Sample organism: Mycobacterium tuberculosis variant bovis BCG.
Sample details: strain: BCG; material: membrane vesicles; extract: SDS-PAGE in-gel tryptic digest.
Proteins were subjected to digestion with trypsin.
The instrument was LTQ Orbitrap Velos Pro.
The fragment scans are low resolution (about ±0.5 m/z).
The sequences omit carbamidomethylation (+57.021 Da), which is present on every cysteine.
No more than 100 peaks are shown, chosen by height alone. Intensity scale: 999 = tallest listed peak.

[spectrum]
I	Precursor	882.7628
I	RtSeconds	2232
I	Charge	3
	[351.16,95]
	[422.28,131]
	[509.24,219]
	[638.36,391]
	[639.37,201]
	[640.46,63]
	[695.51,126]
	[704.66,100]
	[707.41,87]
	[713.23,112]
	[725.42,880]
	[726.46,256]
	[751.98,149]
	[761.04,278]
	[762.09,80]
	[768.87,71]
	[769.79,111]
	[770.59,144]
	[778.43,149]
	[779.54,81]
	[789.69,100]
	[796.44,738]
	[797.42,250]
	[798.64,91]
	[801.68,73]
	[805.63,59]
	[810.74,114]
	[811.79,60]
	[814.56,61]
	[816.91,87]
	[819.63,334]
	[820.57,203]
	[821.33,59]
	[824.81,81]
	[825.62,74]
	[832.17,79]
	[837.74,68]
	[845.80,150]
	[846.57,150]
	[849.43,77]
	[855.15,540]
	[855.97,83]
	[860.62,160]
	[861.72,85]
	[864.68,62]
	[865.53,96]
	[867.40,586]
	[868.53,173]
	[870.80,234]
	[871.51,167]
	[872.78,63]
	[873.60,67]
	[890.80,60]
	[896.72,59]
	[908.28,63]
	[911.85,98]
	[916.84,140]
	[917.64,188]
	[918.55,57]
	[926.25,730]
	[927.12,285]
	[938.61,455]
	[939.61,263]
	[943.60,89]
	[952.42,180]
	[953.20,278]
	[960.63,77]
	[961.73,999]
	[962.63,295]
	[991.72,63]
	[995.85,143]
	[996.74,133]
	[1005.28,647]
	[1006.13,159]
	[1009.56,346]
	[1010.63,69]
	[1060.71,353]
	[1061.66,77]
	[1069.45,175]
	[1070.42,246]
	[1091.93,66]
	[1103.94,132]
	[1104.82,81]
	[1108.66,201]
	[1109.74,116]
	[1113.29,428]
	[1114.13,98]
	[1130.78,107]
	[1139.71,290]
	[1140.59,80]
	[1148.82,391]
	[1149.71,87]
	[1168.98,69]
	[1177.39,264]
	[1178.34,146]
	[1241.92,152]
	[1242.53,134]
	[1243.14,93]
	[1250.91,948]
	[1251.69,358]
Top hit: RTLEEGGAMDYTTIVAAAASESAGFK [confident, 99%]
Molecular formula: C113H180N30O41S | Calculated mass: 2645.2643 Da | Cleavages seen: 13 of 25 | Order not fixed by the main ion series: R1-A8, M9-I14
Interpreted peaks: {"351.16": "y3", "422.28": "y4", "509.24": "y5", "638.36": "y6", "639.37": "y6 iso1", "707.41": "y7-H2O", "725.42": "y7", "726.46": "y7 iso1", "761.04": "b14-H2O^2", "778.43": "y8-H2O", "779.54": "y8-H2O iso1", "796.44": "y8", "814.56": "b8", "819.63": "b15^2", "849.43": "y9-H2O", "855.15": "b16^2", "867.40": "y9", "868.53": "y9 iso1", "926.25": "b18^2", "938.61": "y10", "939.61": "y10 iso1", "961.73": "b19^2", "1005.28": "b20^2", "1009.56": "y11", "1010.63": "y11 iso1", "1060.71": "b21-H2O^2 or b10", "1108.66": "y12", "1109.74": "y12 iso1", "1113.29": "b22^2", "1139.71": "b23-H2O^2", "1148.82": "b23^2", "1177.39": "b24^2", "1250.91": "b25^2"}